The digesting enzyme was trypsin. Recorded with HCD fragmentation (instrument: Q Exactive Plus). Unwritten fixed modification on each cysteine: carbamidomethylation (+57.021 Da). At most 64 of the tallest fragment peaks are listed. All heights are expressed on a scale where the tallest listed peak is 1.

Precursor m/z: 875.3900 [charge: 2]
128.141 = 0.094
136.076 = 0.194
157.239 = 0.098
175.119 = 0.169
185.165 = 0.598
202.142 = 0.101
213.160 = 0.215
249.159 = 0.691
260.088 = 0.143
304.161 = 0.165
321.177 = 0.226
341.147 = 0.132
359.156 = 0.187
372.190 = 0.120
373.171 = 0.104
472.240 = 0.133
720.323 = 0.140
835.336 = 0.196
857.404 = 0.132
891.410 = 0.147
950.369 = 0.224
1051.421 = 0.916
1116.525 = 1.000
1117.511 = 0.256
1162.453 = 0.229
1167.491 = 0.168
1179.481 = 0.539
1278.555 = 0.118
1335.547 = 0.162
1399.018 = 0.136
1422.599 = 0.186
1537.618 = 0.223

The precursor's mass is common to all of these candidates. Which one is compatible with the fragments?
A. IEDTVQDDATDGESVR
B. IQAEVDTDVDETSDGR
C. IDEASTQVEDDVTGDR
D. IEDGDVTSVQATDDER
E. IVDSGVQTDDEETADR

Candidate E. Totals of matched b and y ions: 1 for A, 1 for B, 1 for C, 2 for D and 12 for E.

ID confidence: high
Ion assignments:
175.119	y1
185.165	a2
213.160	b2
260.088	internal-DSG
359.156	internal-VDSG
372.190	internal-SGVQ
472.240	b5
720.323	y6
835.336	y7
950.369	y8
1051.421	y9
1162.453	y10-NH3
1179.481	y10
1278.555	y11
1335.547	y12
1422.599	y13
1537.618	y14